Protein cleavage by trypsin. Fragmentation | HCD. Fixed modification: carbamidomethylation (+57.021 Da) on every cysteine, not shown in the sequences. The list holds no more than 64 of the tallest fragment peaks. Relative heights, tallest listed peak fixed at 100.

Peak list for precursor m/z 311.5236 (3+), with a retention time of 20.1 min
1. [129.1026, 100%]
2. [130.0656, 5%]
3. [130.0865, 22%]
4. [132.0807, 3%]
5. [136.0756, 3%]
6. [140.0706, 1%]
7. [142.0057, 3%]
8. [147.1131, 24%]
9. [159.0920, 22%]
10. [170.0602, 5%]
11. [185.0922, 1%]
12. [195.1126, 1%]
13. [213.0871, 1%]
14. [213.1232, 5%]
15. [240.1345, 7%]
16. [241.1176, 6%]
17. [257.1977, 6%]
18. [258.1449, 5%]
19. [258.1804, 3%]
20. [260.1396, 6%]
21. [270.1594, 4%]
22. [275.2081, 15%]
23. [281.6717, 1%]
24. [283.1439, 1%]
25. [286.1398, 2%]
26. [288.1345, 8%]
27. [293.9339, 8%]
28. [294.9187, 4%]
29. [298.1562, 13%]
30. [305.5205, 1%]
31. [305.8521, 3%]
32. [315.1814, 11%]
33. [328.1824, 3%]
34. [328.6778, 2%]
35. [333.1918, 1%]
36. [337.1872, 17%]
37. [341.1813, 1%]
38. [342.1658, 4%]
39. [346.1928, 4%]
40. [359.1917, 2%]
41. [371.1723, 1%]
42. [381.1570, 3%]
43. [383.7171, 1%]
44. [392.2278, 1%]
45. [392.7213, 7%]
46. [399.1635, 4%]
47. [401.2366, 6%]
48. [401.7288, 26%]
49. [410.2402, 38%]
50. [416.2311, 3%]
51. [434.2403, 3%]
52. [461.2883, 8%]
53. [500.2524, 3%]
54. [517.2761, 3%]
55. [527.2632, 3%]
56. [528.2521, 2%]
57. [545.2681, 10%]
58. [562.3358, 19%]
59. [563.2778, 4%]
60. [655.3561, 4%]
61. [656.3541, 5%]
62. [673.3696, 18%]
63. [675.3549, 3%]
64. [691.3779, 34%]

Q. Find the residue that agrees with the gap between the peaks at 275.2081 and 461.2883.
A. The gap is 186.0802, which matches tryptophan (W), residue mass 186.0793.

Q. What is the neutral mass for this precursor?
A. Applying (m/z − 1.00728) × 3 yields 931.549 Da.

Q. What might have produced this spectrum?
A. IKETWKK (secure, 99%)

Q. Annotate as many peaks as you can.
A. {"147.11": "y1+ +K", "275.21": "y2+ +K", "461.29": "y3+ +W", "562.34": "y4+ +T", "281.67": "y4++", "691.38": "y5+ +E", "346.19": "y5++", "410.24": "y6++ +K", "129.10": "y1-H2O+", "130.09": "y1-NH3+", "257.20": "y2-H2O+", "258.18": "y2-NH3+", "673.37": "y5-H2O+", "337.19": "y5-H2O++", "401.24": "y6-H2O++", "401.73": "y6-NH3++", "305.52": "precursor-H2O+++", "305.85": "precursor-NH3+++", "240.13": "int(KE-H2O)", "258.14": "int(KE)", "260.14": "int(TW-CO)", "288.13": "int(TW)", "315.18": "int(WK)", "341.18": "int(KET-H2O)", "359.19": "int(KET)", "416.23": "int(TWK)", "159.09": "imm W"}

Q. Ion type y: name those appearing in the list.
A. y1, y2, y3, y4, y5 and y6.

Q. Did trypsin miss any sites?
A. Yes: after K2 and K6 (2 in all).

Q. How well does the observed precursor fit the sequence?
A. The expected m/z is 311.5236, making the error -0.1 ppm.